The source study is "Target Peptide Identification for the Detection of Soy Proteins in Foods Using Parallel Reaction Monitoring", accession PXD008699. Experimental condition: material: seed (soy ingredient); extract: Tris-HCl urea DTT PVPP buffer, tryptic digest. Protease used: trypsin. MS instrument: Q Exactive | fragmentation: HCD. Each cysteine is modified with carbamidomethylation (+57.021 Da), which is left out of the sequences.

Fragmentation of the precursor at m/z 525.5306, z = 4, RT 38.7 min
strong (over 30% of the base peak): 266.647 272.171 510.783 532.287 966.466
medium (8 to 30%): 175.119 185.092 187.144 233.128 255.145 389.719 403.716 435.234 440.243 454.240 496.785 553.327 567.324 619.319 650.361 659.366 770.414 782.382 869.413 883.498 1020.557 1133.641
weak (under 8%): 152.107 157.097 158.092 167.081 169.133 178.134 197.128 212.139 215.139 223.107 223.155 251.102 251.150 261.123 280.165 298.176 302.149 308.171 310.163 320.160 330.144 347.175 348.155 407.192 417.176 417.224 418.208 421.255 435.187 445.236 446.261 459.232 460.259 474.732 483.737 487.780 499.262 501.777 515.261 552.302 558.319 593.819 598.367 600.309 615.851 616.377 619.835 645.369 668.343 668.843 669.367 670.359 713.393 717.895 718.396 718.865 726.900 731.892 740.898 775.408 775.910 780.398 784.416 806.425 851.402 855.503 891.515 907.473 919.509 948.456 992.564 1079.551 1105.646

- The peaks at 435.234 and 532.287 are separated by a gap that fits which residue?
  For a gap of 97.053, the match is proline (P), with residue mass 97.053.

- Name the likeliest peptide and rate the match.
  LTLNRN[+0.9840]GLHLPSYSPYPR [strong]

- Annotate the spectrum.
  157.10 → int. PS-CO
158.09 → y1-NH3
167.08 → int. PS-H2O
175.12 → y1
185.09 → int. PS
187.14 → a2
197.13 → b2-H2O
215.14 → b2
223.11 → int. SY-CO
223.16 → int. LH-CO
233.13 → int. PY-CO
251.10 → int. SY
251.15 → int. LH
255.15 → y2-NH3
261.12 → int. PY
266.65 → y4^2
272.17 → y2
280.17 → int. LPS-H2O
298.18 → int. LPS
308.17 → int. GLH
310.16 → y5^2
330.14 → int. PSY-H2O
348.16 → int. PSY
417.22 → y3-H2O
418.21 → y3-NH3
421.26 → int. GLHL
435.19 → int. PSYS
435.23 → y3
474.73 → y8-H2O^2
483.74 → y8^2
499.26 → int. LNRN[+0.9840]
501.78 → b9-H2O^2
510.78 → b9^2
515.26 → y4-NH3
532.29 → y4
558.32 → b10-H2O^2
567.32 → b10^2
598.37 → b5
615.85 → b11^2
619.32 → y5
650.36 → b12-H2O^2
659.37 → b12^2
713.39 → b6
731.89 → b13-H2O^2
740.90 → b13^2
770.41 → b7
775.41 → b14-H2O^2
775.91 → b14-H2O^2 13C
782.38 → y6
784.42 → b14^2
851.40 → y7-H2O
855.50 → a8
869.41 → y7
883.50 → b8
948.46 → y8-H2O
966.47 → y8
992.56 → a9
1020.56 → b9
1079.55 → y9
1105.65 → a10
1133.64 → b10

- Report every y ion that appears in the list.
  y1, y2, y3, y4, y5, y6, y7, y8 and y9.

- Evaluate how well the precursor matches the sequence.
  By calculation the m/z is 525.5313, which means an error of -1.3 ppm.

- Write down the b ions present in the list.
  b2, b5, b6, b7, b8, b9, b10, b11, b12, b13 and b14.